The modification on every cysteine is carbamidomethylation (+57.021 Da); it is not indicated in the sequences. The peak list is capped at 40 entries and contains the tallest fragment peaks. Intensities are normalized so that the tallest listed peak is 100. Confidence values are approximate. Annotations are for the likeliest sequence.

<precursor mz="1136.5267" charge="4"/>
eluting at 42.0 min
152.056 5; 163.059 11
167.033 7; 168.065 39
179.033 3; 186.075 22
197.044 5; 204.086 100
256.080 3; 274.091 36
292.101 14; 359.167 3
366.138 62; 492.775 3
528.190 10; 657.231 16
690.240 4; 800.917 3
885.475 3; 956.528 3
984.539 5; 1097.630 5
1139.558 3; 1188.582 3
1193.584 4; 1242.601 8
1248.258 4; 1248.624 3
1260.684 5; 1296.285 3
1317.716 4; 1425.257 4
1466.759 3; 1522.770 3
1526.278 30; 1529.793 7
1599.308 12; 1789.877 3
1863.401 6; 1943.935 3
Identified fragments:
mz,ion
359.167,b3
885.475,b8
984.539,b9
492.775,b9^2
1097.630,b10
1260.684,b11
1317.716,b12
1529.793,b14
800.917,b15^2
168.065,oxonium HexNAc-2H2O
186.075,oxonium HexNAc-H2O
204.086,oxonium HexNAc
274.091,oxonium NeuAc-H2O
292.101,oxonium NeuAc
366.138,oxonium HexHexNAc
528.190,oxonium Hex2HexNAc
657.231,oxonium HexHexNAcNeuAc
1139.558,Y3^3
1193.584,Y4^3
1526.278,Y1^2
1599.308,Y1+Fuc^2
1789.877,Y4^2
Putative peptide: RSDSVILNVLYGPDAPTISPLN(HexNAc3Hex4Fuc1NeuAc1)TSYR
Estimated probability: 0.90
Molecular formula: C191H308N38O88 | Theoretical neutral mass: 4542.0794 Da | Error: -0.4 ppm | Cleavages seen: 8 of 25 | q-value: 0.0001 | Precursor neutral mass: 4542.078 Da

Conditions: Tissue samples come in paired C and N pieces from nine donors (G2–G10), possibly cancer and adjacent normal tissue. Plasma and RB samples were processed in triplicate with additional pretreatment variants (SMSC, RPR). enzyme=trypsin. Fragmentation | HCD.